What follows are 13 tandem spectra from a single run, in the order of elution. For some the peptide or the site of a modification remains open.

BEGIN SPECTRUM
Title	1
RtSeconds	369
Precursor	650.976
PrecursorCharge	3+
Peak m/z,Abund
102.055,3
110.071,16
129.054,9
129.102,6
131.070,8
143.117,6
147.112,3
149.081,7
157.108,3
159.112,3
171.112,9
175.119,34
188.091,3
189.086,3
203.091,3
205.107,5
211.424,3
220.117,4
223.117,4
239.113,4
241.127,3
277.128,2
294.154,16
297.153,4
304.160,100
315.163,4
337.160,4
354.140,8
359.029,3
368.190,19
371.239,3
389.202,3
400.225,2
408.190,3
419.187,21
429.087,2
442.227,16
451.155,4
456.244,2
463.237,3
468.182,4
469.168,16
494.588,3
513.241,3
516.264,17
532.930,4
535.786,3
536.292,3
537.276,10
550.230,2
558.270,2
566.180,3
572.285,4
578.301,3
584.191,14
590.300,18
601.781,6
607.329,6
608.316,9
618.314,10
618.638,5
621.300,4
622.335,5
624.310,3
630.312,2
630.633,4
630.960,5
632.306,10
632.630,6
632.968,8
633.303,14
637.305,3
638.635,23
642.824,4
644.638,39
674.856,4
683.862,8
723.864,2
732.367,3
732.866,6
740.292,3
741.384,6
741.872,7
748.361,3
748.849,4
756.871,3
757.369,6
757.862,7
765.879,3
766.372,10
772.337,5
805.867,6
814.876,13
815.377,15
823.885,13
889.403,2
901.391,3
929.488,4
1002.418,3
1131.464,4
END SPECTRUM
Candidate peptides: {"HTDDDRPPRRGLDDER at M+1": "99%"}
Share of listed intensity explained: 49%
Taxon: Mus musculus
Residues the ladder does not order: H1-T2, P7-D13
Ion assignments: 102.055: immonium E, 110.071: immonium H, 143.117: GL-28 internal, 157.108: y1-18, 171.112: GL internal, 175.119: y1, 239.113: b2, 304.160: y2, 354.140: b3, 419.187: y3, 451.155: b4-18, 469.168: b4, 532.930: y13^3+, 566.180: b5-18, 584.191: b5, 644.638: precursor-18^3+, 674.856: y11-18^2+, 683.862: y11^2+, 732.367: y12-18^2+, 732.866: y12-17^2+, 740.292: b6, 741.384: y12^2+, 757.369: b13-18^2+, 757.862: b13-17^2+, 766.372: b13^2+, 814.876: b14-18^2+, 815.377: b14-17^2+, 823.885: b14^2+

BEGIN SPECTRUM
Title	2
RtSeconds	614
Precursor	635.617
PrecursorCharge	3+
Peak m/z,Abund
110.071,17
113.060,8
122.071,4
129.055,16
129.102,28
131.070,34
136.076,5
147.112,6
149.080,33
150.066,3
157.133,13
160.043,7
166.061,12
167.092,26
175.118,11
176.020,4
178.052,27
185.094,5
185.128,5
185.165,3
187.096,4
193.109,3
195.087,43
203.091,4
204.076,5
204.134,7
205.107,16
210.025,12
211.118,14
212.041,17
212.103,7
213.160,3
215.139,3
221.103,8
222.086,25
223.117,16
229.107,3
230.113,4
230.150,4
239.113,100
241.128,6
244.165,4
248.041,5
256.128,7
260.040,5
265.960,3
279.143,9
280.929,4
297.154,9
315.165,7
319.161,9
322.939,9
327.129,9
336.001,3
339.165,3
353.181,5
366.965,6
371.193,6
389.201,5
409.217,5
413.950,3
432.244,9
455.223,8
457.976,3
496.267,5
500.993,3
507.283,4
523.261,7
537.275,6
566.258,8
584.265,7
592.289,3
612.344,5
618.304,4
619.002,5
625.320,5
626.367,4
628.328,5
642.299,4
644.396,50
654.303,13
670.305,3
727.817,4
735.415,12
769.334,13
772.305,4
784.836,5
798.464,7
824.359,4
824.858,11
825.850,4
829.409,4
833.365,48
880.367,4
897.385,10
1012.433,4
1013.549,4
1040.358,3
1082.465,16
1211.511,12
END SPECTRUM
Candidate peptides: {"THPNDKEGQQDMNSFR at M+1": "99%"}
Share of listed intensity explained: 34%
Taxon: Mus musculus
Residues the ladder does not order: T1-H2, G8-Q9, S14-F15
Ion assignments: 110.071: immonium H, 175.118: y1, 211.118: a2, 221.103: b2-18, 239.113: b2, 297.154: KEG-18 internal, 315.165: KEG internal, 327.129: PND internal, 409.217: y3, 455.223: PNDK internal, 523.261: y4, 584.265: PNDKE internal, 654.303: y5, 670.305: y11^2+, 727.817: y12^2+, 769.334: y6, 784.836: y13^2+, 824.359: y14-18^2+, 824.858: y14-17^2+, 833.365: y14^2+, 880.367: y7-17, 897.385: y7, 1082.465: y9, 1211.511: y10

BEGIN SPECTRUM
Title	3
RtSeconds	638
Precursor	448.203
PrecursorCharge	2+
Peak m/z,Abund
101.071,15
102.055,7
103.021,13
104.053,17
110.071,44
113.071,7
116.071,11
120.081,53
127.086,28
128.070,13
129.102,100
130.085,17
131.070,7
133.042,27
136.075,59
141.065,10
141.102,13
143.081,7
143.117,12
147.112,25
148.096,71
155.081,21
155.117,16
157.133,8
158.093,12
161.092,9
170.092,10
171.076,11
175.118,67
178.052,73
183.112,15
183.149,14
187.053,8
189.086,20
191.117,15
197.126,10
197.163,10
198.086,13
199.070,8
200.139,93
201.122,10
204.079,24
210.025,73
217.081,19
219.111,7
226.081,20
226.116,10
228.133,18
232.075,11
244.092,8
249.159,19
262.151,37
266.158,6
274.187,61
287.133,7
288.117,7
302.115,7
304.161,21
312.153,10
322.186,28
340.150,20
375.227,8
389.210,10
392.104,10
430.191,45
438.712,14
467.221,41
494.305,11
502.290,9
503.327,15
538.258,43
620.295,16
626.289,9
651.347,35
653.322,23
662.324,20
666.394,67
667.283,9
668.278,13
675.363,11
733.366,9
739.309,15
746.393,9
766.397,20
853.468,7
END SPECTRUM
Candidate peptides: {"C[Carbamidomethyl]AC[Carbamidomethyl]IDVR at M+2": "90%"}
Share of listed intensity explained: 14%
Taxon: Mus musculus
Residues the ladder does not order: none
Ion assignments: 133.042: a1, 158.093: y1-17, 175.118: y1, 204.079: a2, 232.075: b2, 274.187: y2, 389.210: y3, 392.104: b3, 502.290: y4, 662.324: y5, 733.366: y6

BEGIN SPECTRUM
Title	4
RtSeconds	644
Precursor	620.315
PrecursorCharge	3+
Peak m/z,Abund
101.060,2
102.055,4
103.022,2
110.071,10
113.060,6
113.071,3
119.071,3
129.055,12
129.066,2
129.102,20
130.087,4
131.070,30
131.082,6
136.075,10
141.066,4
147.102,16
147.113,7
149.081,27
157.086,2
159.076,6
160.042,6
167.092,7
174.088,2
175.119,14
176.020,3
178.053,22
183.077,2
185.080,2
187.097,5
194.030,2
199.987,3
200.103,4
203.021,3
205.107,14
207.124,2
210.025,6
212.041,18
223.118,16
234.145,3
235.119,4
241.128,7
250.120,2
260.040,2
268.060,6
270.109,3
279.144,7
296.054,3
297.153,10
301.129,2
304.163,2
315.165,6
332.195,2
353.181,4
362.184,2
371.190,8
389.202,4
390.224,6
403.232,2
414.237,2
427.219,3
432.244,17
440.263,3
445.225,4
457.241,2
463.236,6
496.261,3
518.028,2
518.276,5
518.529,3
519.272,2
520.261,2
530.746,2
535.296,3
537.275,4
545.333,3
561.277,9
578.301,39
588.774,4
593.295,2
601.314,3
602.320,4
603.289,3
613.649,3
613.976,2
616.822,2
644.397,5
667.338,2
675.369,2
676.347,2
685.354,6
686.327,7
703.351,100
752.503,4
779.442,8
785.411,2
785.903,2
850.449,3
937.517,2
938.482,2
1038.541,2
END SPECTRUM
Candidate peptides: {"GTESLHGTHSAPHLPTSK at M+2": "90%"}
Share of listed intensity explained: 18%
Taxon: Mus musculus
Residues the ladder does not order: G1-T2, S4-L5, G7-H9, S10-A11, P12-H13, P15-T16
Ion assignments: 102.055: immonium E, 110.071: immonium H, 129.102: y1-18, 130.087: y1-17, 131.082: a2, 141.066: b2-18, 147.113: y1, 159.076: b2, 234.145: y2, 270.109: b3-18, 390.224: y7^2+, 414.237: y4-18, 432.244: y4, 530.746: b11-18^2+, 545.333: y5, 613.649: precursor-18^3+, 613.976: precursor-17^3+, 616.822: y12^2+, 676.347: y13-18^2+, 685.354: y13^2+, 779.442: y7, 785.411: y15^2+, 937.517: y9

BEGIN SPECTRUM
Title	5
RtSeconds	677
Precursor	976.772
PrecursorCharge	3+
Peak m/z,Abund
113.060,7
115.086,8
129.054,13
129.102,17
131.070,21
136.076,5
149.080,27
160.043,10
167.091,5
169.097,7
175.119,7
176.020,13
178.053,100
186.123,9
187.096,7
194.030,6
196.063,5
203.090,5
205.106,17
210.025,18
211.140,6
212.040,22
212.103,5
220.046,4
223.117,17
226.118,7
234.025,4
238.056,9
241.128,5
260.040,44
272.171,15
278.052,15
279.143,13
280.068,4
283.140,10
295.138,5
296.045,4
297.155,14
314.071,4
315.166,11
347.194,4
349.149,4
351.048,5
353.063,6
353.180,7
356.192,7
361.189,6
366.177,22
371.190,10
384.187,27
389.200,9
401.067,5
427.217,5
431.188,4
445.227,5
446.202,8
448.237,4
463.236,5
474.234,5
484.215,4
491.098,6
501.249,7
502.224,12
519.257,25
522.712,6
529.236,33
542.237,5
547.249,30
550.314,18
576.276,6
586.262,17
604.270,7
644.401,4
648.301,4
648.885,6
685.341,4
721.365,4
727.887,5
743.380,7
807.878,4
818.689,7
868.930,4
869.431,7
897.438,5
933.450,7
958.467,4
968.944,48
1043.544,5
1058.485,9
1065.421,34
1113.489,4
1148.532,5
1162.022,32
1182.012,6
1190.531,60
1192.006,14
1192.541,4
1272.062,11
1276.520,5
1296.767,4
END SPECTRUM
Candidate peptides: {"TGGPAYGPSSDPSTASETESEKREESNR at M+2": "60%"}
Ion assignments: 136.076: immonium Y, 175.119: y1, 212.103: GGP internal, 226.118: GPA internal, 283.140: GGPA internal, 295.138: b4-18, 356.192: a5, 366.177: b5-18, 384.187: b5, 502.224: REES internal, 519.257: a6, 529.236: b6-18, 547.249: b6, 576.276: a7, 586.262: b7-18, 604.270: b7, 968.944: y17^2+, 1113.489: y20^2+, 1162.022: y21^2+, 1182.012: y22-17^2+, 1190.531: y22^2+, 1272.062: y23^2+

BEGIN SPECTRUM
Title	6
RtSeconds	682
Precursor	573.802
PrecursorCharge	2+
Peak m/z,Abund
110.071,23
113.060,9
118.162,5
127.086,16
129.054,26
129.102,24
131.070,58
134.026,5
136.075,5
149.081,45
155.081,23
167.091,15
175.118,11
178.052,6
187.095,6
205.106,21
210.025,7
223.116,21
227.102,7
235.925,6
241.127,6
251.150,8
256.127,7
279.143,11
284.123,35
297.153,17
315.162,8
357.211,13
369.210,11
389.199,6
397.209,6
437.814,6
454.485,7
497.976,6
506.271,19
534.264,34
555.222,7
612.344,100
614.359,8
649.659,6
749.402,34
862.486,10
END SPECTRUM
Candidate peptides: {"GPELHPSVGPR at M+1": "90%"}
Share of listed intensity explained: 49%
Taxon: Mus musculus
Residues the ladder does not order: G1-P2, P6-P10
Ion assignments: 110.071: immonium H, 127.086: a2, 155.081: b2, 175.118: y1, 227.102: PE internal, 251.150: LH internal, 256.127: a3, 284.123: b3, 369.210: a4, 397.209: b4, 506.271: a5, 534.264: b5, 612.344: y6, 749.402: y7, 862.486: y8

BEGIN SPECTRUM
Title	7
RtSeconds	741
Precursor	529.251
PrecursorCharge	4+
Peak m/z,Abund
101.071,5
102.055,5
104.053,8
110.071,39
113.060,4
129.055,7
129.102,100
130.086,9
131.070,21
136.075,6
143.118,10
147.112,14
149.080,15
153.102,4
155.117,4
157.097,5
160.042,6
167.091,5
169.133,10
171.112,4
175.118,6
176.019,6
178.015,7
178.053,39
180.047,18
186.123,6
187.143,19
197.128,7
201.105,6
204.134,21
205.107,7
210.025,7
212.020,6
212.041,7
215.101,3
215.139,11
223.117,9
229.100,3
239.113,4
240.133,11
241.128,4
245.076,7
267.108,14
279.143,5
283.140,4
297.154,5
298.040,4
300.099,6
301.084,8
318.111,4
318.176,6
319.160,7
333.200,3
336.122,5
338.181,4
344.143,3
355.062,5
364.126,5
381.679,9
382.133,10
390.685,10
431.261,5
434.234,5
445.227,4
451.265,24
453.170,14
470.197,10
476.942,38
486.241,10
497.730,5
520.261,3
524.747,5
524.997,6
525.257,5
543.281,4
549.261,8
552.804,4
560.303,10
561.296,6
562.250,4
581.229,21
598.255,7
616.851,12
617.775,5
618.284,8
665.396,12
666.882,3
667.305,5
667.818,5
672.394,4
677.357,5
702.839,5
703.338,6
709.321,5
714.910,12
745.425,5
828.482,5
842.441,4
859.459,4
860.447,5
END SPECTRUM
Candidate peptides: {"HEDAQKAVDEMN[Deamidated]GKELNGK": "95%"}
Share of listed intensity explained: 41%
Residues the ladder does not order: H1-E2, G13-K14
Ion assignments: 101.071: immonium Q, 102.055: immonium E, 104.053: immonium M, 110.071: immonium H, 129.102: y1-18, 130.086: y1-17, 147.112: y1, 186.123: y2-18, 204.134: y2, 239.113: a2, 267.108: b2, 318.176: y3, 344.143: VDE internal, 364.126: b3-18, 381.679: b7-18^2+, 382.133: b3, 390.685: b7^2+, 431.261: y4, 453.170: b4, 497.730: b9^2+, 524.747: precursor-18^4+, 524.997: precursor-17^4+, 543.281: y5-17, 560.303: y5, 562.250: b10^2+, 581.229: b5, 618.284: y11^2+, 667.818: y12^2+, 703.338: y13^2+, 709.321: b6, 745.425: y7, 842.441: y8-18, 860.447: y8

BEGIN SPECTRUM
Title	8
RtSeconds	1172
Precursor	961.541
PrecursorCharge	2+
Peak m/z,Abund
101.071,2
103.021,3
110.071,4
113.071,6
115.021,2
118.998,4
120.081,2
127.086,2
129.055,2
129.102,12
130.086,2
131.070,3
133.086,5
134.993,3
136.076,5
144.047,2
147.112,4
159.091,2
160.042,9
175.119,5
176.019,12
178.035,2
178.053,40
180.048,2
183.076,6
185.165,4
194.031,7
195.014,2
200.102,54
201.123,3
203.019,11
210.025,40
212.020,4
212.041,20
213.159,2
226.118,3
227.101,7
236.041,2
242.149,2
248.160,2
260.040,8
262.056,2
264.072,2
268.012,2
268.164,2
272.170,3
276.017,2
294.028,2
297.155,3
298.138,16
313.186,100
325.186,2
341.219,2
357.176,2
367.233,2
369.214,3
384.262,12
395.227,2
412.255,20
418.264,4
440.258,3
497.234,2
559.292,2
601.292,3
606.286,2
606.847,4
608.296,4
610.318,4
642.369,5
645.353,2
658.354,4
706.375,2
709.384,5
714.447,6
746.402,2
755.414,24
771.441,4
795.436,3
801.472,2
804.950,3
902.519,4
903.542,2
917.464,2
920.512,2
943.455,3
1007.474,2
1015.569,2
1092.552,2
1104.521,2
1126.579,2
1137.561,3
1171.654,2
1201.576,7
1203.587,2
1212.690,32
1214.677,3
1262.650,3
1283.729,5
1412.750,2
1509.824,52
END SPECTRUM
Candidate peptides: {"AQLVPEAPGGVTSPAKGITK at M+1": "99%"}
Share of listed intensity explained: 57%
Taxon: Mus musculus
Residues the ladder does not order: A1-Q2, P5-E6, P8-V11, P14-K16, G17-I18
Ion assignments: 101.071: immonium Q, 129.102: y1-18, 130.086: y1-17, 147.112: y1, 183.076: b2-17, 185.165: LV-28 internal, 200.102: b2, 201.123: VT internal, 213.159: LV internal, 226.118: APG internal, 227.101: PE internal, 242.149: QL internal, 248.160: y2, 298.138: PEA internal, 313.186: b3, 341.219: QLV internal, 357.176: TSPA internal, 384.262: a4, 395.227: b4-17, 412.255: b4, 418.264: y4, 606.847: y13^2+, 642.369: y14^2+, 709.384: b7, 714.447: y7, 746.402: y16-18^2+, 755.414: y16^2+, 801.472: y8, 804.950: y17^2+, 902.519: y9, 1212.690: y13, 1283.729: y14, 1509.824: y16

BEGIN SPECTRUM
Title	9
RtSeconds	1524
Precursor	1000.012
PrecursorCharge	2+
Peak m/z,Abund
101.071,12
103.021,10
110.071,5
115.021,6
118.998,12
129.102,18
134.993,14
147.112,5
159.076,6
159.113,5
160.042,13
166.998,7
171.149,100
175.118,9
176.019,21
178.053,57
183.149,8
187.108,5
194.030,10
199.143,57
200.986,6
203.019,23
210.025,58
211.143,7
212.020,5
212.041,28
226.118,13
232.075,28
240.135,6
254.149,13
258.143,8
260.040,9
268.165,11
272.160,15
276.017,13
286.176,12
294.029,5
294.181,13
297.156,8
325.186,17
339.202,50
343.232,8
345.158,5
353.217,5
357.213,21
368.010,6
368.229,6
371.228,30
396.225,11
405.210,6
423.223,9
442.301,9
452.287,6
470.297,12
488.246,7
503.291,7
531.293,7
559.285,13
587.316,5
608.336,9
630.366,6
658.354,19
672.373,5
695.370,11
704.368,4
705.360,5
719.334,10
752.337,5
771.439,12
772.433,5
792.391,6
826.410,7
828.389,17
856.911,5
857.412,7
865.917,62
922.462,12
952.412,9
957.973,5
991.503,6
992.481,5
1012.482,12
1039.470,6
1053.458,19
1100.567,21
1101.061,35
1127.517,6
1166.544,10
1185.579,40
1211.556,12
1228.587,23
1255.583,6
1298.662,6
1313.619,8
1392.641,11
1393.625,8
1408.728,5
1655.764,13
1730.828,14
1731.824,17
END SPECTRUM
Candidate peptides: {"APQVYVLPPPEEEMTK[Carbamyl]K": "30%"}
Ion assignments: 101.071: immonium Q, 129.102: y1-18, 147.112: y1, 297.156: b3, 368.229: a4, 396.225: b4, 531.293: a5, 559.285: b5, 658.354: b6, 771.439: b7, 991.503: precursor-17^2+, 1211.556: y10-17, 1228.587: y10

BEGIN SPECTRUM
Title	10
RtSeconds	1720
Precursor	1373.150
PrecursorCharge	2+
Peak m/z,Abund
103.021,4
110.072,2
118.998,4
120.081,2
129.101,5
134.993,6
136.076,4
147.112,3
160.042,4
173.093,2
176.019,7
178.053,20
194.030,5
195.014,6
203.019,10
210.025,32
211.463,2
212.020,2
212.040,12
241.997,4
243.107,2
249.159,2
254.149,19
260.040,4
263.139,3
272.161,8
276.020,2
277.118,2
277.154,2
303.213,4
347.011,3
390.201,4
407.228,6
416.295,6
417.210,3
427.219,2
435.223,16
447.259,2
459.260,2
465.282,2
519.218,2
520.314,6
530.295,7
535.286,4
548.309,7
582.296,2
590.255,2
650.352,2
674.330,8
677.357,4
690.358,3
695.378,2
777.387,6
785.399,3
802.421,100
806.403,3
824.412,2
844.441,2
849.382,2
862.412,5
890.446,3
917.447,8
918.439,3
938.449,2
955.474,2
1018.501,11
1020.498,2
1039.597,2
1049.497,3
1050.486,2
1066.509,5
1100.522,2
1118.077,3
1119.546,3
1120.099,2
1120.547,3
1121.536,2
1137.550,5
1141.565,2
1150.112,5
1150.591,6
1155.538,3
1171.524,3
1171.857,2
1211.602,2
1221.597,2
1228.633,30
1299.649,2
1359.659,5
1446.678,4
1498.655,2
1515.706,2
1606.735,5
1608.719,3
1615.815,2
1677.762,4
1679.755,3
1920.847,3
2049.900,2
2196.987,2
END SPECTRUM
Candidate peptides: {"ATVYIFENQAC[Carbamidomethyl]SMPITDPC[Carbamidomethyl]ELRK at M+2": "98%"}
Share of listed intensity explained: 57%
Taxon: Mus musculus
Residues the ladder does not order: A1-T2, C11-S12, P14-I15, P18-E20
Ion assignments: 120.081: immonium F, 129.101: y1-18, 136.076: immonium Y, 147.112: y1, 173.093: b2, 243.107: NQ internal, 249.159: YI-28 internal, 254.149: b3-18, 263.139: VY internal, 272.161: b3, 277.118: FE internal, 277.154: YI internal, 303.213: y2, 390.201: IFE internal, 407.228: a4, 416.295: y3, 417.210: b4-18, 427.219: PITD internal, 435.223: b4, 519.218: FENQ internal, 520.314: a5, 530.295: b5-18, 548.309: b5, 677.357: b6-18, 695.378: b6, 785.399: y6-17, 802.421: y6, 806.403: b7-18, 824.412: b7, 917.447: y7, 938.449: b8, 1018.501: y8, 1049.497: b9-17, 1066.509: b9, 1119.546: b10-18, 1120.547: b10-17, 1137.550: b10, 1211.602: y10-17, 1228.633: y10, 1359.659: y11, 1498.655: b13-17, 1606.735: y13, 1677.762: y14

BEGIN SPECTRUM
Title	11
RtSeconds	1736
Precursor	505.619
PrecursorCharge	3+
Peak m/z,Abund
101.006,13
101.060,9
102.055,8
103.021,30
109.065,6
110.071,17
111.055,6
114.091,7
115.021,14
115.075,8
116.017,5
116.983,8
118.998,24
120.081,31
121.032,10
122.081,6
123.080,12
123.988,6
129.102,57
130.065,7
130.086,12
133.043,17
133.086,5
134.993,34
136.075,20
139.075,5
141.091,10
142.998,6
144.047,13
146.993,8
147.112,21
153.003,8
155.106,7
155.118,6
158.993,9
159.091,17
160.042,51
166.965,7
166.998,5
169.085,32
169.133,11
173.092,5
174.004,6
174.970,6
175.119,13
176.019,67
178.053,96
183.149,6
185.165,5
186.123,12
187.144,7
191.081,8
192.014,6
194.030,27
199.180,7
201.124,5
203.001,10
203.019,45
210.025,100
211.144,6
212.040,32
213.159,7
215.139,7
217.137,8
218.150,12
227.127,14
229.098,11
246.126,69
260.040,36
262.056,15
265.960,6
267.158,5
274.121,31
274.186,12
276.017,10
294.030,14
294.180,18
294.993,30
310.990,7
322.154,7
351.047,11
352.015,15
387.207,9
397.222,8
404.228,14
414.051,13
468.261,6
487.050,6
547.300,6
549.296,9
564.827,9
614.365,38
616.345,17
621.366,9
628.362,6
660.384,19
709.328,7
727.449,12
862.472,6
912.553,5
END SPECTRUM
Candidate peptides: {"C[Carbamidomethyl]LLTN[Deamidated]GKLPLWAK": "90%"}
Share of listed intensity explained: 21%
Taxon: Mus musculus
Residues the ladder does not order: C1-L2, T4-N5, G6-K7, P9-L10
Ion assignments: 129.102: y1-18, 130.086: y1-17, 133.043: a1, 147.112: y1, 159.091: immonium W, 201.124: y2-17, 218.150: y2, 246.126: a2, 274.121: b2, 387.207: b3, 404.228: y3, 547.300: b10-18^2+, 564.827: y10^2+, 614.365: y5, 621.366: y11^2+, 727.449: y6, 912.553: y8

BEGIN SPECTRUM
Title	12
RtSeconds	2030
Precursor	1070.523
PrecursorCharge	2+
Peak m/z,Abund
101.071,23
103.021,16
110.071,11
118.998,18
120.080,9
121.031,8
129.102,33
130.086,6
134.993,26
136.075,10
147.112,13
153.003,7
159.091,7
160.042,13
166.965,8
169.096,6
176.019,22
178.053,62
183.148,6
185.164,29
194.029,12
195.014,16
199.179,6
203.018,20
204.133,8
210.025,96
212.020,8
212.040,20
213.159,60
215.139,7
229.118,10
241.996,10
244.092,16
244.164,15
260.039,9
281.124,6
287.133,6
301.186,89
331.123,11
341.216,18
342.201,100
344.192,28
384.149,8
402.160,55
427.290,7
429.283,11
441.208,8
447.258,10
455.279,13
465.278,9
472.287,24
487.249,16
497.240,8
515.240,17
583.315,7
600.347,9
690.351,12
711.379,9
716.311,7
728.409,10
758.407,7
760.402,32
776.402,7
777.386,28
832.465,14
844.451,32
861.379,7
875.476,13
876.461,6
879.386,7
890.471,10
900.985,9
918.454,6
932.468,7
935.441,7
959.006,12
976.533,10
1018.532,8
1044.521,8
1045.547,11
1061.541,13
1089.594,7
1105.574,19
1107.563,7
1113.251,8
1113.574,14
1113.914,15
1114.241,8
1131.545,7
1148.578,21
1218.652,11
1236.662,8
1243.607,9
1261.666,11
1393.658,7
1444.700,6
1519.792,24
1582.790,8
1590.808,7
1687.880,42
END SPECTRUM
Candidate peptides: {"ASQDINSYLSWFQQK[Carbamyl]PGK": "85%"}
Share of listed intensity explained: 29%
Residues the ladder does not order: A1-Q3, N6-S7
Ion assignments: 101.071: immonium Q, 120.080: immonium F, 129.102: y1-18, 130.086: y1-17, 136.075: immonium Y, 147.112: y1, 159.091: immonium W, 204.133: y2, 287.133: b3, 301.186: y3, 331.123: SQD internal, 384.149: b4-18, 402.160: b4, 472.287: y4, 487.249: a5, 497.240: b5-18, 515.240: b5, 583.315: y5-17, 600.347: y5, 711.379: y6-17, 716.311: b7, 728.409: y6, 861.379: b8-18, 875.476: y7, 879.386: b8, 918.454: y15-18^2+, 1044.521: y8-17, 1061.541: y8, 1131.545: y9-17, 1148.578: y9, 1261.666: y10

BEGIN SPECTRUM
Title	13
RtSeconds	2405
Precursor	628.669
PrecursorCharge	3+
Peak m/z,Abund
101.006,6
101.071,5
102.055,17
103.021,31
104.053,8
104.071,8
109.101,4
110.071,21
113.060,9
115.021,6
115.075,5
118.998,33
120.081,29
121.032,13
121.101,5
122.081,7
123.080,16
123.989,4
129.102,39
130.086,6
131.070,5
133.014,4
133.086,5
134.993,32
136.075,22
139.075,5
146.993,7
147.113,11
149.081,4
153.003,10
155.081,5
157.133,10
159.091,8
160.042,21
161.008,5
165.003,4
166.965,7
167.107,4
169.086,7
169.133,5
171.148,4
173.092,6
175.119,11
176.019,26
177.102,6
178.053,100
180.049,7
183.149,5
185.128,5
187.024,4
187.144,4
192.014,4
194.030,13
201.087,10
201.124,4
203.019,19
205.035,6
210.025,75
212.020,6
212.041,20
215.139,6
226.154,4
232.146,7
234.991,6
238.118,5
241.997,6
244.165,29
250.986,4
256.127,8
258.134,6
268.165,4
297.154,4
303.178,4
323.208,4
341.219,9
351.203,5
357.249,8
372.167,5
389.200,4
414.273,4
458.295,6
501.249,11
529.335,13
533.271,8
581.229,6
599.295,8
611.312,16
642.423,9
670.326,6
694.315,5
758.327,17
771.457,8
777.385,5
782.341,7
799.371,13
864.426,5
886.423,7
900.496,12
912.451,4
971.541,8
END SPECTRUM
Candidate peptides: {"WNAQVAEIAEELATLPK at M+1": "90%"}
Share of listed intensity explained: 21%
Taxon: Mus musculus
Residues the ladder does not order: W1-A3, Q4-V5
Ion assignments: 101.071: immonium Q, 102.055: immonium E, 129.102: y1-18, 130.086: y1-17, 147.113: y1, 159.091: immonium W, 226.154: y2-18, 244.165: y2, 357.249: y3, 372.167: b3, 458.295: y4, 529.335: y5, 599.295: b5, 642.423: y6, 670.326: b6, 771.457: y7, 782.341: b7-17, 799.371: b7, 900.496: y8, 912.451: b8, 971.541: y9

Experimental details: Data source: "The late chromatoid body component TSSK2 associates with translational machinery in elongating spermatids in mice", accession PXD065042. The sample was taken from Mus musculus. The study asks what the late chromatoid body does in elongating mouse spermatids, by identifying proteins that interact with its marker kinase TSSK2. TSSK2 complexes were immunoprecipitated from adult mouse testis lysate in two replicates and compared with a control mouse IgG immunoprecipitation by LC-MS/MS. Recorded for this sample: strain: C57BL/6; material: testis lysate; treatment: anti-TSSK2 immunoprecipitation; extract: co-immunoprecipitation on Protein G beads. The digestion used trypsin. MS instrument: Q Exactive HF | fragmentation: HCD.